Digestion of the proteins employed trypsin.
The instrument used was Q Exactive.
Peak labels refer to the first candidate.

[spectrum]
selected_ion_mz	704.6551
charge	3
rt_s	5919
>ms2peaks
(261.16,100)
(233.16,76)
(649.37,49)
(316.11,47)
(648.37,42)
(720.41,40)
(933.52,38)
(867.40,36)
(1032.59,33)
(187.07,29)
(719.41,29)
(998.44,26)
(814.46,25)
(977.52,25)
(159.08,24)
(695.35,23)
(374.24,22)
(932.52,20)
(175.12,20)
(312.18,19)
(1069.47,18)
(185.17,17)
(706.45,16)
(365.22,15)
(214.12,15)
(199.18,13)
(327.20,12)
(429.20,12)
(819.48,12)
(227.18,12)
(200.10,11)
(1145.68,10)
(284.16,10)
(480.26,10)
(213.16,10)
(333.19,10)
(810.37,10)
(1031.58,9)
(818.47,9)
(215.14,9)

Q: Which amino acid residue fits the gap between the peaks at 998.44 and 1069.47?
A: The distance between the peaks is 71.03, which fits the residue mass of alanine (A), 71.04.

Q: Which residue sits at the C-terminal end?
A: R, that is, arginine.

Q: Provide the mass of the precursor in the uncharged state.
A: Result 2110.943 Da; calc: (m/z − 1.00728) × 3.

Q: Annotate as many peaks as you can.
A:
| m/z | ion |
|---|---|
| 175.12 | y1 +R |
| 333.19 | y3 +GT |
| 480.26 | y4 +F |
| 695.35 | y6 +SQ |
| 810.37 | y7 +D |
| 867.40 | y8 +G |
| 998.44 | y9 +M |
| 1069.47 | y10 +A |
| 187.07 | b2 +DA |
| 316.11 | b3 +E |
| 429.20 | b4 +I |
| 159.08 | a2 |

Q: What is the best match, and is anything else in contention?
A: DAEIVGMAQQAMGDSQFGTR (99%)

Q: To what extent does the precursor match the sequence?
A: Calculated m/z 704.6543 implies an error of +1.1 ppm.